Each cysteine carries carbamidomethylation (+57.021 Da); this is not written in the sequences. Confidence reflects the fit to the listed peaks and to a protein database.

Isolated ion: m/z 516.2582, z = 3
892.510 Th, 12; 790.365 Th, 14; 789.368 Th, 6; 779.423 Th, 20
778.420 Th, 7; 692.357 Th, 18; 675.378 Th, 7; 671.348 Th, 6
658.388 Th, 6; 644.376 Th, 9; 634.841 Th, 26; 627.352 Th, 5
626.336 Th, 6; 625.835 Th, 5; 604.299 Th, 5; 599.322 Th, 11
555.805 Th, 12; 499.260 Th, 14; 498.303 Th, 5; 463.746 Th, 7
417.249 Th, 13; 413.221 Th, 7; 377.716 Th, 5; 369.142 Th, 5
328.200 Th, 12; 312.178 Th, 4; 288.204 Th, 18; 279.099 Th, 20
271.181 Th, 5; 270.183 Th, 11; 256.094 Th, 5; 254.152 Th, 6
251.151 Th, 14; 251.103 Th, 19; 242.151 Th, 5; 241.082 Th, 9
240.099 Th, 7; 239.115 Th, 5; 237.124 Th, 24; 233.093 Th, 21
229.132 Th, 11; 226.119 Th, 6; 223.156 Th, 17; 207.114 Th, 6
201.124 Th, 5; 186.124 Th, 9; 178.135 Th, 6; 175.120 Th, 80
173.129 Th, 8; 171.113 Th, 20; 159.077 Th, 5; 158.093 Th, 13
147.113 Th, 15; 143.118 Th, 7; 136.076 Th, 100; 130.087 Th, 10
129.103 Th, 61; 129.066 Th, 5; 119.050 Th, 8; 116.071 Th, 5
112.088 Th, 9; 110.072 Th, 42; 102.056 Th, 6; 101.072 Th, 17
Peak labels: 102.056 = imm E, 110.072 = imm H, 112.088 = imm R-NH3, 136.076 = imm Y, 158.093 = y1-NH3, 159.077 = internal AS, 173.129 = internal SI-CO, 175.120 = y1, 201.124 = internal SI, 239.115 = internal TH, 251.103 = a2, 279.099 = b2, 413.221 = y6^2, 463.746 = y7^2, 499.260 = y8^2, 555.805 = y9^2, 599.322 = y10^2, 625.835 = y11-H2O^2, 626.336 = y11-NH3^2, 634.841 = y11^2, 671.348 = y5-NH3, 692.357 = y12^2
Best candidate: YDASIATHEEVRR
Confidence in the match: high, 99%
Modified residues: none; Theoretical neutral mass: 1545.7536 Da; Precursor error: -0.5 ppm; Intensity explained: 48%; Backbone bonds with an ion: 8 of 12; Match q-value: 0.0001; Protein: Small ribosomal subunit protein bS6m (mrp17, Q7SB95); Position in protein: 67-79; Neutral mass: 1545.753 Da; Order not shown by the fragments: H8-R12

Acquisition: The sample originates from Neurospora crassa. Sample conditions: strain: FGSC 2489; genotype: wild type; medium: Vogel's salts, pre-grown on 2% sucrose; treatment: D-xylose; dose: 2 mM; time: 2 minute. The digestion used trypsin. Analysis was carried out on Q Exactive.